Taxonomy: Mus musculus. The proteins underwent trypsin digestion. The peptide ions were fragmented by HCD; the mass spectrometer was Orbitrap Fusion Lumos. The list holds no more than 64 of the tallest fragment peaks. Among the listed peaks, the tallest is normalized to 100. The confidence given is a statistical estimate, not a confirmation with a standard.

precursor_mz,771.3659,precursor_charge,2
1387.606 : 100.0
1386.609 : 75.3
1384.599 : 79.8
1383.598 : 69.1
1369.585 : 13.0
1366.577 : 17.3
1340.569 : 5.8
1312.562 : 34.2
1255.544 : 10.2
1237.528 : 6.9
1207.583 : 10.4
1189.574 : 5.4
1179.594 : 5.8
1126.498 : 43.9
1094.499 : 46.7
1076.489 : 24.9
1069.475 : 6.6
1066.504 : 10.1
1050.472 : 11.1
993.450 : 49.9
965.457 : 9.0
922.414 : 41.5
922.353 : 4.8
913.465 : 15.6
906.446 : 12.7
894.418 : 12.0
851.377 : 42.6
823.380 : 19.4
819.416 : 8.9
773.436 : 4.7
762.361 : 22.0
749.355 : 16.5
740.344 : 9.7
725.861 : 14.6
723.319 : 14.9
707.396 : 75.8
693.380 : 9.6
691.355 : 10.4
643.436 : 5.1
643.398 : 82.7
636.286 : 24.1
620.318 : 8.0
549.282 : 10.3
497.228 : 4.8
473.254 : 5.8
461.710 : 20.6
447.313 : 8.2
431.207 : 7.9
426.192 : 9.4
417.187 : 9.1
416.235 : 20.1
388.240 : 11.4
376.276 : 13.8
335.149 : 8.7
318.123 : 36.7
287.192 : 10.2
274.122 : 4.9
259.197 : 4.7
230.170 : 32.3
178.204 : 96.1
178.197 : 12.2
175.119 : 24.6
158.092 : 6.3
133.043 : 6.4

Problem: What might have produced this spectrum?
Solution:
#1 (tmt)-GEGM(diox)SQAATIC(cam)R (90%)

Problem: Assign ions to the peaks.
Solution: b_8+ = 993.450 | b_9+ = 1094.499 | y_10+ = 1126.498 | b_6+ = 851.377 | b_7+ = 922.414 | y_2-NH3+ = 318.123 | cleaved tag = 230.170 | b_9-H2O+ = 1076.489 | y_1+ = 175.119 | b_4+ = 636.286 | prec-H2O++ = 762.361 | b_2+ = 416.235 | a_6+ = 823.380 | b_5+ = 723.319 | y_8+ = 906.446 | a_7+ = 894.418 | a_2+ = 388.240 | y_6+ = 691.355 | b_10+ = 1207.583 | y_4+ = 549.282 | b_1+ = 287.192 | y_11+ = 1255.544 | a_9+ = 1066.504 | a_8+ = 965.457 | y_7+ = 819.416 | y_2+ = 335.149 | y_5+ = 620.318 | y_3-NH3+ = 431.207 | y_11-H2O+ = 1237.528 | y_9+ = 1069.475 | Imm-C(cam) = 133.043 | y_1-NH3+ = 158.092 | a_10+ = 1179.594 | b_3+ = 473.254 | b_10-H2O+ = 1189.574 | a_1+ = 259.197

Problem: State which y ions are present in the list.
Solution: y1, y2, y4, y5, y6, y7, y8, y9, y10 and y11.